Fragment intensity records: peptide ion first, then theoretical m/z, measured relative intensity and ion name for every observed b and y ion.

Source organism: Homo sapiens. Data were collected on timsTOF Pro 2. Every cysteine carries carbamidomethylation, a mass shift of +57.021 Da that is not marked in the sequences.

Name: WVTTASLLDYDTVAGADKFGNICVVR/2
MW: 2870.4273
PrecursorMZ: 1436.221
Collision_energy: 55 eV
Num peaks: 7
533.286 82 y4
1092.598 100 y9
1150.578 39 b10
1335.684 36 y12
1406.721 96 y13
1536.758 36 b14
1606.837 36 y15

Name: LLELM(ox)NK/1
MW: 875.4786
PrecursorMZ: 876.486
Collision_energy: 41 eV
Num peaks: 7
261.156 20 y2
356.218 27 b3
521.275 100 y4
616.337 15 b5
650.318 22 y5
730.380 29 b6
763.402 39 y6

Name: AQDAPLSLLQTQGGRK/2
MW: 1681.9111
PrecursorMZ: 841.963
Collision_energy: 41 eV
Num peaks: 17
315.130 49 b3
386.167 47 b4
417.257 100 y4
483.220 28 b5
545.315 17 y5
596.304 60 b6
646.363 45 y6
683.336 29 b7
774.422 70 y7
796.420 18 b8
887.506 10 y8
1000.590 31 y9
1037.563 8 b10
1087.622 40 y10
1200.706 34 y11
1297.759 38 y12
1483.823 25 y14

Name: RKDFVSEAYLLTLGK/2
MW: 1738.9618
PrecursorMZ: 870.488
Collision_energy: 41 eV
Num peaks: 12
204.134 59 y2
317.218 35 y3
400.230 80 b3
418.266 29 y4
531.350 76 y5
644.434 30 y6
646.367 100 b5
862.442 48 b7
933.479 27 b8
1209.626 30 b10
1322.710 55 b11
1536.842 14 b13

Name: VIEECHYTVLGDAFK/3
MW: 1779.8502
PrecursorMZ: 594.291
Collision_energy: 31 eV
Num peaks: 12
365.218 46 y3
480.245 36 y4
537.267 40 y5
575.798 57 y10++
650.351 27 y6
655.814 25 y11++
784.856 55 y13++
841.398 38 y14++
850.467 100 y8
931.398 54 b7
1013.530 57 y9
1150.589 12 y10

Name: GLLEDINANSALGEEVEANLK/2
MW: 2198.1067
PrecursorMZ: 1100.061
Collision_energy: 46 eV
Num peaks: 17
374.240 27 y3
413.239 11 b4
445.277 31 y4
528.266 39 b5
574.320 40 y5
641.350 11 b6
673.388 25 y6
802.430 100 y7
826.430 34 b8
988.495 64 y9
1027.505 35 b10
1101.579 40 y10
1211.627 12 b12
1259.648 60 y12
1373.691 26 y13
1558.771 24 y15
1625.802 34 b16

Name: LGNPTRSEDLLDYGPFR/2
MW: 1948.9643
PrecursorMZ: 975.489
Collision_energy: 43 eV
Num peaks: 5
639.325 40 y5
970.459 58 b9
980.520 23 y8
1311.622 100 y11
1311.654 92 b12